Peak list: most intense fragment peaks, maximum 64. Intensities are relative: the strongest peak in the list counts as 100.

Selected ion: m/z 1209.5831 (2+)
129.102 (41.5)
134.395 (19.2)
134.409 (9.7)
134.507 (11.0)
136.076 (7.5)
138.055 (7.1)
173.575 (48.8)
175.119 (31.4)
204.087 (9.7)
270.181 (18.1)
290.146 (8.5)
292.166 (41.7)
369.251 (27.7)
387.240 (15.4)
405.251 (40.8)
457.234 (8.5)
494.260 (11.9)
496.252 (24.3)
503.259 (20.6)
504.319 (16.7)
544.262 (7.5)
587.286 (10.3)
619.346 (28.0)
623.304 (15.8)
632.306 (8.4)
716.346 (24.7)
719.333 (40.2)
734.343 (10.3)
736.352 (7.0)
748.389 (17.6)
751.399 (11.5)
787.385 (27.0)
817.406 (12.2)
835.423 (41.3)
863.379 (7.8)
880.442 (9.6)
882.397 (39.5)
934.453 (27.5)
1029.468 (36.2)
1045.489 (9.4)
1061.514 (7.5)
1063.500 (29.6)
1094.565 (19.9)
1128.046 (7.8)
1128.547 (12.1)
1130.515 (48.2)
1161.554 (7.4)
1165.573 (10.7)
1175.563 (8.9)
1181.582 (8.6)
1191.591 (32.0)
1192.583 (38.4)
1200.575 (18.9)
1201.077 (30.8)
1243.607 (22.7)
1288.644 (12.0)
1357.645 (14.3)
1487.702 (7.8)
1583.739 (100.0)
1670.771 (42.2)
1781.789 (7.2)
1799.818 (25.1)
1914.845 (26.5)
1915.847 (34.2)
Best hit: YKLVDESPENLTFYSENVDR
Certainty: 0.90
Bonds covered: 17 of 19
Fragment assignments: 175.119 y1 +R; 290.146 y2 +D; 503.259 y4 +NV; 632.306 y5 +E; 719.333 y6 +S; 882.397 y7 +Y; 1029.468 y8 +F; 1130.515 y9 +T; 1243.607 y10 +L; 1357.645 y11 +N; 1583.739 y13 +PE; 1670.771 y14 +S; 1799.818 y15 +E; 1914.845 y16 +D; 1128.046 y19^2 +KLV; 292.166 b2 +YK; 405.251 b3 +L; 504.319 b4 +V; 619.346 b5 +D; 748.389 b6 +E; 835.423 b7 +S; 1061.514 b9 +PE; 1175.563 b10 +N; 1288.644 b11 +L; 1781.789 y15-H2O; 387.240 b3-H2O; 817.406 b7-H2O; 1200.575 prec-H2O^2; 1201.077 prec-NH3^2; 457.234 internal LVDE; 136.076 imm. Y; 1128.547 y19^2 iso1; 1915.847 y16 iso1

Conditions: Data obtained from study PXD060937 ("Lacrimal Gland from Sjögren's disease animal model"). The sample is from Mus musculus. Experimental condition: material: lacrimal gland; strain: BALB/c; health: healthy control; time: 38 weeks of age; extract: urea lysate, S-Trap tryptic digest. enzyme=trypsin. Fragmentation: HCD; instrument: Orbitrap Fusion ETD.